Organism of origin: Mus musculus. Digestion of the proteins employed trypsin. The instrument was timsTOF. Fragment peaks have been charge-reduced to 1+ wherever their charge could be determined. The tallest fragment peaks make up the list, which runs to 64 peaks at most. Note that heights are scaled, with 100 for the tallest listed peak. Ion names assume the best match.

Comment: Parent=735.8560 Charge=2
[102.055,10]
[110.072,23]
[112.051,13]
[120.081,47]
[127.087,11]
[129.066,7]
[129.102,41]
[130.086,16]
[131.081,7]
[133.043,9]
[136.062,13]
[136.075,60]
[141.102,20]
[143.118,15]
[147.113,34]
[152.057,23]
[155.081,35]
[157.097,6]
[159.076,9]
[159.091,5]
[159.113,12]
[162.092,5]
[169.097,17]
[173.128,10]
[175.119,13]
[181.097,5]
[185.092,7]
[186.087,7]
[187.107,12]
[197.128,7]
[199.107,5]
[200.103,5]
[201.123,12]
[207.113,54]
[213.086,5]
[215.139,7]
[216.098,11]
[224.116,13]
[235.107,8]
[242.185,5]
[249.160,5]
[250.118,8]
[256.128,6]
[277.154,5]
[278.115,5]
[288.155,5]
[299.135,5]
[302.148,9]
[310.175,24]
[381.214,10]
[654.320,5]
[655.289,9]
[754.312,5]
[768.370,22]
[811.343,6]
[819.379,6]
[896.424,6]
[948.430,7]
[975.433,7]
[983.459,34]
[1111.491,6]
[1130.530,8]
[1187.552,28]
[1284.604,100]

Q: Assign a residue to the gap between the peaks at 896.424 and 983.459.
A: Spacing 87.035 -> serine (S), residue mass 87.032.

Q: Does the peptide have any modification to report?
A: Yes, carbamidomethylation on C9.

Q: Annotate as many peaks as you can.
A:
| m/z | ion |
|---|---|
| 147.113 | y1 |
| 310.175 | y2 |
| 381.214 | y3 |
| 654.320 | y5 |
| 768.370 | y6 |
| 896.424 | y7 |
| 983.459 | y8 |
| 1130.530 | y9 |
| 1187.552 | y10 |
| 1284.604 | y11 |
| 187.107 | b2 |
| 129.102 | y1-18 |
| 130.086 | y1-17 |
| 169.097 | b2-18 |
| 159.113 | a2 |
| 127.087 | internal-PG-28 |
| 155.081 | internal-PG |
| 157.097 | internal-SP-28 |
| 185.092 | internal-SP |
| 207.113 | internal-FS-28 |
| 216.098 | internal-SQ |
| 235.107 | internal-FS |
| 302.148 | internal-PGF |
| 120.081 | Imm-F |
| 133.043 | Imm-C(cam) |
| 136.075 | Imm-Y |

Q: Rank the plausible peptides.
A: VSPGFSQNC(+57.02)LAYK (99%)

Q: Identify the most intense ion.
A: The peak at m/z 1284.604 is y11: the last 11 residues (PGFSQNCLAYK), charge 1+.

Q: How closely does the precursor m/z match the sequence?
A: The calculated m/z comes out at 735.8559, for an error of +0.1 ppm.